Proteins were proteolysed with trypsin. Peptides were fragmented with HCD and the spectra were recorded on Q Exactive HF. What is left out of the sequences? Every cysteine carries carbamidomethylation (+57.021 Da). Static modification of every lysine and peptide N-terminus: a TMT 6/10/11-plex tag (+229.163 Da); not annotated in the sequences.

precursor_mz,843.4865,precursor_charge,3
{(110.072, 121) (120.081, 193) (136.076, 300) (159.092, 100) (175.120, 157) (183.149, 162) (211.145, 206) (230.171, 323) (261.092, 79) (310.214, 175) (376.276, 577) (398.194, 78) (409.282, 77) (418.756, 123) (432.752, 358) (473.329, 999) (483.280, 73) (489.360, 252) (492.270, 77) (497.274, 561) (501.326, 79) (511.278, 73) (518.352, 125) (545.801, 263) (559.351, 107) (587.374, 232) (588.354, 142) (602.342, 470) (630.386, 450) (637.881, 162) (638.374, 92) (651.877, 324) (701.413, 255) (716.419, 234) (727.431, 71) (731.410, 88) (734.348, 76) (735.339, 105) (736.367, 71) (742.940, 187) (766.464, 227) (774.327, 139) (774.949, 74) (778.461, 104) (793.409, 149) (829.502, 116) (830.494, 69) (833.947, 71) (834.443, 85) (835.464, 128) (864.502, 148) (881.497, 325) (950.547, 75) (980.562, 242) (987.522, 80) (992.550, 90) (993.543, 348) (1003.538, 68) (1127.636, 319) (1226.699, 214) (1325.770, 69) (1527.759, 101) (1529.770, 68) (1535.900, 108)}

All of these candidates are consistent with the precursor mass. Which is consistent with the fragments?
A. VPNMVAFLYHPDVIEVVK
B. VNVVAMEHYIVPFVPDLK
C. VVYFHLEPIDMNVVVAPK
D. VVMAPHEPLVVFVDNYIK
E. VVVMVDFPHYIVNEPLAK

VVMAPHEPLVVFVDNYIK (D). Matches (b and y ions) = 1 for A, 2 for B, 2 for C, 21 for D and 2 for E.

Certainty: 99%
Fragment matches:
376.276,y1
489.360,y2
766.464,y4
881.497,y5
980.562,y6
1127.636,y7
1226.699,y8
1325.770,y9
1535.900,y11
559.351,b3
630.386,b4
727.431,b5
864.502,b6
432.752,b6²⁺
993.543,b7
497.274,b7²⁺
545.801,b8²⁺
602.342,b9²⁺
651.877,b10²⁺
701.413,b11²⁺
774.949,b12²⁺
183.149,internal PL-CO
211.145,internal PL
310.214,internal PLV
409.282,internal PLVV
110.072,imm. H
120.081,imm. F
136.076,imm. Y
230.171,whole tag